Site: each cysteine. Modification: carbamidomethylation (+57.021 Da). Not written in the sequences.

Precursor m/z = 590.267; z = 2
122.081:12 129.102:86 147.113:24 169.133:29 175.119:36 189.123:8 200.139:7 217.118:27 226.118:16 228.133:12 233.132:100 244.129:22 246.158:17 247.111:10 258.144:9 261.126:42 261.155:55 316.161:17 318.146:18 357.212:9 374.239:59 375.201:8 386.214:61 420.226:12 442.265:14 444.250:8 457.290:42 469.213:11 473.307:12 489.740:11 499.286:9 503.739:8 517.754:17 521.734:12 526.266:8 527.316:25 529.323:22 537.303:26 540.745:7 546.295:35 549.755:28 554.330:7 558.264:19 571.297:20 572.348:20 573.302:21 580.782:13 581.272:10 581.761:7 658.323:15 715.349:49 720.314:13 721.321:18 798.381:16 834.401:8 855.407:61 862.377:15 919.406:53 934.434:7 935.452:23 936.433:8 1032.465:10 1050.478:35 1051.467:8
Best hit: M(+15.99)LGM(+15.99)GSGQPNR (0.99)
Mods: oxidation on M1 and oxidation on M4; Measured neutral mass: 1178.519 Da; Residues whose order the peaks leave open: M1-L2, G7-Q8, P9-N10
Interpreted peaks:
122.081 12 ?
129.102 86 ?
147.113 24 ?
169.133 29 ?
175.119 36 y(1)
189.123 8 ?
200.139 7 ?
217.118 27 ?
226.118 16 ?
228.133 12 ?
233.132 100 a(2)
244.129 22 ?
246.158 17 ?
247.111 10 ?
258.144 9 ?
261.126 42 b(2)
261.155 55 ?
316.161 17 ?
318.146 18 b(3)
357.212 9 ?
374.239 59 ?
375.201 8 ?
386.214 61 y(3)
420.226 12 ?
442.265 14 ?
444.250 8 ?
457.290 42 ?
469.213 11 ?
473.307 12 ?
489.740 11 ?
499.286 9 ?
503.739 8 ?
517.754 17 ?
521.734 12 ?
526.266 8 ?
527.316 25 ?
529.323 22 ?
537.303 26 ?
540.745 7 ?
546.295 35 ?
549.755 28 ?
554.330 7 ?
558.264 19 precursor-CH4SO^2
571.297 20 y(5)
572.348 20 ?
573.302 21 ?
580.782 13 ?
581.272 10 ?
581.761 7 precursor-NH3^2
658.323 15 y(6)
715.349 49 y(7)
720.314 13 ?
721.321 18 ?
798.381 16 y(8)-CH4SO
834.401 8 ?
855.407 61 y(9)-CH4SO
862.377 15 y(8)
919.406 53 y(9)
934.434 7 ?
935.452 23 ?
936.433 8 ?
1032.465 10 ?
1050.478 35 ?
1051.467 8 ?

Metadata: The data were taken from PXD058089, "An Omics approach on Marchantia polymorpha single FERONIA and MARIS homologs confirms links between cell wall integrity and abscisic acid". Sample source (organism): Marchantia polymorpha. Proteins were digested with trypsin. The instrument was Q Exactive Plus, and the fragmentation method was HCD.